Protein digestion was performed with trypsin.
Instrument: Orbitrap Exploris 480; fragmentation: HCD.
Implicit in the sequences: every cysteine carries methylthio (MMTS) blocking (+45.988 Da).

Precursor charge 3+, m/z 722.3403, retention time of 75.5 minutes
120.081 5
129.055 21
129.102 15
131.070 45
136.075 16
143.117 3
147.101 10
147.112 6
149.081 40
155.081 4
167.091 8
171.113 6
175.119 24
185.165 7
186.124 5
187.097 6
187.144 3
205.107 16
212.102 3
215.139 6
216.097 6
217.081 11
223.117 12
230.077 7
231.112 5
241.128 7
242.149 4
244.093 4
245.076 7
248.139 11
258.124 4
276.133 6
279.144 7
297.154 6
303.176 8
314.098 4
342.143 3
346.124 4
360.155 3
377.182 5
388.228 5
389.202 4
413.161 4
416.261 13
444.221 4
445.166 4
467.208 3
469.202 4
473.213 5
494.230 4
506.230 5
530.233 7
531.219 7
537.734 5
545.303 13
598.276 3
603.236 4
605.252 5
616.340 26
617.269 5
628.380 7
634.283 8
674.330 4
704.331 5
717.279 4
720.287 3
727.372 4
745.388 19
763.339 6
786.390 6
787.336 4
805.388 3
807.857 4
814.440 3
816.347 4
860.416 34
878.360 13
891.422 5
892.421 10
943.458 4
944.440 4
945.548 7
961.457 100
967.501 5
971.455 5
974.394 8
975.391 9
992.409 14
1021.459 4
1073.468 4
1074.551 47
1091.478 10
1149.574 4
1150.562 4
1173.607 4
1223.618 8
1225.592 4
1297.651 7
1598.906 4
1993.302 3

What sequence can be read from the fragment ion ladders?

From precursor m/z 722.3403 and charge 3+, the neutral mass comes to 2163.999 Da.

From a start of water plus a proton (19.018), the y ions read from the C-terminal end:
y1 175.119: +156.101 = R
y2 303.176: +128.057 = Q
y3 416.261: +113.085 = L/I
y4 545.303: +129.042 = E
y5 616.340: +71.037 = A
y6 745.388: +129.048 = E
y7 860.416: +115.028 = D
y8 961.457: +101.041 = T
y9 1074.551: +113.094 = L/I
y10 1173.607: +99.056 = V
From the end of the y ladder to the whole peptide (MH+): 991.40 = a gap, left open

b series, N-terminal residue first, counted from a proton (1.007):
b2 276.133: +275.126 = maybe F + Q, or K + M(+15.99); order not shown
b3 377.182: +101.049 = T
b? 763.339: +386.157 = a gap, left open
b? 878.360: +115.021 = D
b? 992.409: +114.049 = N
b? 1091.478: +99.069 = V

Partial sequence: (275.126 Da)T(386.157 Da)DNVLTDEAELQR. Mass does not tell L from I, so L stands for either.

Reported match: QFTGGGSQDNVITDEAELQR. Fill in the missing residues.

QF accounts for the 275.126 gap (calc. 275.127).
GGGSQ accounts for the 386.157 gap (calc. 386.155).
Whole peptide: calculated 2164.003 Da, measured 2163.999.

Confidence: very high
What each peak is: {"120.081": "Imm-F", "175.119": "y1", "187.144": "internal IT-CO", "215.139": "internal IT", "216.097": "internal SQ", "217.081": "internal TD", "230.077": "internal DN", "242.149": "internal LQ", "244.093": "internal QD", "245.076": "internal DE", "248.139": "a2", "258.124": "b2-H2O", "276.133": "b2", "303.176": "y2", "346.124": "internal TDE", "360.155": "b3-NH3", "377.182": "b3", "416.261": "y3", "445.166": "internal SQDN", "473.213": "b5-H2O", "530.233": "b6-H2O", "531.219": "b6-NH3", "545.303": "y4", "616.340": "y5", "617.269": "b7-H2O", "727.372": "y6-H2O", "745.388": "y6", "763.339": "b8", "860.416": "y7", "878.360": "b9", "943.458": "y8-H2O", "944.440": "y8-NH3", "961.457": "y8", "974.394": "b10-H2O", "975.391": "b10-NH3", "992.409": "b10", "1073.468": "b11-H2O", "1074.551": "y9", "1091.478": "b11", "1173.607": "y10"}